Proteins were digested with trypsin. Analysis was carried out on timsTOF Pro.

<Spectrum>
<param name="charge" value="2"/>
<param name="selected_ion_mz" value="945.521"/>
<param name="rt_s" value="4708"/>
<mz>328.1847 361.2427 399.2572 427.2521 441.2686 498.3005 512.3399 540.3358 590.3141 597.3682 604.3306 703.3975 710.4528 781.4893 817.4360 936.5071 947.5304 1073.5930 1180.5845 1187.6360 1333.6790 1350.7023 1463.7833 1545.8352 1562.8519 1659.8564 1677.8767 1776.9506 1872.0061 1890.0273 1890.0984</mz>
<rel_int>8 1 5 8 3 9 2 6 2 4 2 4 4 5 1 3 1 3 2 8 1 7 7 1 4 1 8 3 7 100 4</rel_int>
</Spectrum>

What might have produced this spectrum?
IVDVLYNEYALVHTIK
Confidence in the match: almost certain

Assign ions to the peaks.
328.1847 is b3+, 361.2427 is y3+, 399.2572 is a4+, 427.2521 is b4+, 498.3005 is y4+, 512.3399 is a5+, 540.3358 is b5+, 597.3682 is y5+, 703.3975 is b6+, 710.4528 is y6+, 781.4893 is y7+, 817.4360 is b7+, 936.5071 is p-H2O++, 1073.5930 is y9+, 1180.5845 is b10+, 1187.6360 is y10+, 1333.6790 is y11-NH3+, 1350.7023 is y11+, 1463.7833 is y12+, 1545.8352 is y13-NH3+, 1562.8519 is y13+, 1659.8564 is y14-H2O+, 1677.8767 is y14+, 1776.9506 is y15+, 1890.0273 is p+

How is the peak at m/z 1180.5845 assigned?
The annotation at m/z 1180.5845 is b10+, which stands for the first 10 residues (IVDVLYNEYA), charge 1+.

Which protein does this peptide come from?
Prostaglandin D2 synthase b, tandem duplicate 1 (LOC116038036, A0A8C9X7M2, Sander lucioperca), residues 115 to 130.